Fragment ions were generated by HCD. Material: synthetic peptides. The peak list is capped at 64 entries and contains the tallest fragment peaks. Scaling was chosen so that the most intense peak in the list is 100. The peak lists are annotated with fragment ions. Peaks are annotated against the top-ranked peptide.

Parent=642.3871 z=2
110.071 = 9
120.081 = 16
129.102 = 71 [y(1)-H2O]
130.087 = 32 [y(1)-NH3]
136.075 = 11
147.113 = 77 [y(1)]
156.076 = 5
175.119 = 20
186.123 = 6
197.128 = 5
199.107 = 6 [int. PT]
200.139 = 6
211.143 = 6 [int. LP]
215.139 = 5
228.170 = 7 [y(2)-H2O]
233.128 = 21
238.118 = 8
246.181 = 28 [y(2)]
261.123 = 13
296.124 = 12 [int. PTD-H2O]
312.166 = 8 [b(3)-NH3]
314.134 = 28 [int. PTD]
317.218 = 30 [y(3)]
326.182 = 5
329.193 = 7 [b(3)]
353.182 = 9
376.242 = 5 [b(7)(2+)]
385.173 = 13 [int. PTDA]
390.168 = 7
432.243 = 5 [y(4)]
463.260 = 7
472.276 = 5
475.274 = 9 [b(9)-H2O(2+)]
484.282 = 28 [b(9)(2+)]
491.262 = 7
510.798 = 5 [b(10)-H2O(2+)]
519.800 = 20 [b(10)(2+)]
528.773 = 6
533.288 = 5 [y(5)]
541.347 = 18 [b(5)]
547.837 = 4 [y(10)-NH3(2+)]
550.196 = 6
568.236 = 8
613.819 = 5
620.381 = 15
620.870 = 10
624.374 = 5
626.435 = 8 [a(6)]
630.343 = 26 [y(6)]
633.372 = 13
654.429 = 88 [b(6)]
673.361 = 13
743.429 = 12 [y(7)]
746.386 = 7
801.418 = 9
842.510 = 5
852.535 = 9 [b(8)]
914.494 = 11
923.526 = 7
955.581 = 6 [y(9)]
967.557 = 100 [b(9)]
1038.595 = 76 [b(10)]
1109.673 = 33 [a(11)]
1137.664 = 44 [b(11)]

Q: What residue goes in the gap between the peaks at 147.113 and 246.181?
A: Subtraction gives 99.068, which matches the residue mass of valine (V) (99.068).

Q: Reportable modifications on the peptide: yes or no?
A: Nope.

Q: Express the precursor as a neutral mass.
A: 1282.760 Da, from (m/z − 1.00728) × 2.

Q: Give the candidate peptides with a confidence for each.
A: TARLVLPTDAVK (confident, 99%)

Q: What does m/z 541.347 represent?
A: The signal at m/z 541.347 corresponds to b(5), namely the first 5 residues (TARLV), charge 1+.

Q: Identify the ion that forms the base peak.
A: The peak at m/z 967.557 is assigned to b(9), which represents the first 9 residues (TARLVLPTD), charge 1+.

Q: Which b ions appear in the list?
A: b3, b5, b6, b7, b8, b9, b10 and b11.

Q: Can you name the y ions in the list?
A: y1, y2, y3, y4, y5, y6, y7 and y9.